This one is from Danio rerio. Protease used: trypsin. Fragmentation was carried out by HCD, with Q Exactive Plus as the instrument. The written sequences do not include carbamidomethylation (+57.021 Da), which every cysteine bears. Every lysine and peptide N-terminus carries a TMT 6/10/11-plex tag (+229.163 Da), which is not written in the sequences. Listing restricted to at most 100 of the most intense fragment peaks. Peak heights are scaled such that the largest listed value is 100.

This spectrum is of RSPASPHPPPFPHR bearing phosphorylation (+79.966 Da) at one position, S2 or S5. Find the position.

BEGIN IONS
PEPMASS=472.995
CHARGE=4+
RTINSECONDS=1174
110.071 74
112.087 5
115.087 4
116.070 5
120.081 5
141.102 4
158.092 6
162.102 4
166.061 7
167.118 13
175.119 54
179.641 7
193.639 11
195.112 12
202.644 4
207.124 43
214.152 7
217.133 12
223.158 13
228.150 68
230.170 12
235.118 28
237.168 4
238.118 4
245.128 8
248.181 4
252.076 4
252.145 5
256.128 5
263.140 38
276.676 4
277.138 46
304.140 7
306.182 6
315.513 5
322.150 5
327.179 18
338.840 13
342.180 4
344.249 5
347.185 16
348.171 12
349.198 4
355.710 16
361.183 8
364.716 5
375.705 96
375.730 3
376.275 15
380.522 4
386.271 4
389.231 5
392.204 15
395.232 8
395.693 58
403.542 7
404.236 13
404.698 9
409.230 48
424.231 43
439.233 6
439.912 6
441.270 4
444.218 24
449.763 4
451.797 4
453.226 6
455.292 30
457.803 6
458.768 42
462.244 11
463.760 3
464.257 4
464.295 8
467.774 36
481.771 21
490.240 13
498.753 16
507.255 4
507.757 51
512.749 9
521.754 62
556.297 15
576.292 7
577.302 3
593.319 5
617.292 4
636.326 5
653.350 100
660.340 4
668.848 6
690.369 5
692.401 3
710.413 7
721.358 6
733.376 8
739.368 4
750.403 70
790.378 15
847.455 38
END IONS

Evidence: b2^2 at 277.138, b4^2 at 361.183 and b4 at 721.358. Fits S2. Does not fit S5. Position of the modification: S2. Written out: RS(+79.97)PASPHPPPFPHR.

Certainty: 99%
Fragment ions:
| m/z | ion |
|---|---|
| 110.071 | imm H |
| 112.087 | imm R-NH3 |
| 120.081 | imm F |
| 158.092 | y1-NH3 |
| 167.118 | internal-PP-CO |
| 175.119 | y1 |
| 193.639 | b1^2 |
| 195.112 | internal-PP |
| 207.124 | internal-PH-CO |
| 217.133 | internal-PF-CO |
| 228.150 | b2-H3PO4^2 |
| 230.170 | whole tag |
| 235.118 | internal-PH |
| 238.118 | internal-PAS-H2O |
| 245.128 | internal-PF |
| 256.128 | internal-PAS |
| 276.676 | b3-H3PO4^2 |
| 277.138 | b2^2 |
| 304.140 | internal-SPH-H2O |
| 322.150 | internal-SPH |
| 327.179 | y5^2 |
| 342.180 | internal-PPF |
| 348.171 | b7^3 |
| 355.710 | b5-H3PO4^2 |
| 361.183 | b4^2 |
| 375.705 | y6^2 |
| 380.522 | b8^3 |
| 386.271 | b1 |
| 392.204 | y3-NH3 |
| 395.693 | b5-H2O^2 |
| 404.236 | b6-H3PO4^2 |
| 404.698 | b5^2 |
| 409.230 | y3 |
| 424.231 | y7^2 |
| 439.233 | internal-PPPF |
| 444.218 | b6-H2O^2 |
| 453.226 | b6^2 |
| 455.292 | b2-H3PO4 |
| 490.240 | internal-PASPH |
| 512.749 | b7-H2O^2 |
| 521.754 | b7^2 |
| 556.297 | y4 |
| 576.292 | y10-NH3^2 |
| 636.326 | y5-NH3 |
| 653.350 | y5 |
| 660.340 | y12-NH3^2 |
| 668.848 | y12^2 |
| 710.413 | b5-H3PO4 |
| 721.358 | b4 |
| 733.376 | y6-NH3 |
| 750.403 | y6 |
| 790.378 | b5-H2O |
| 847.455 | y7 |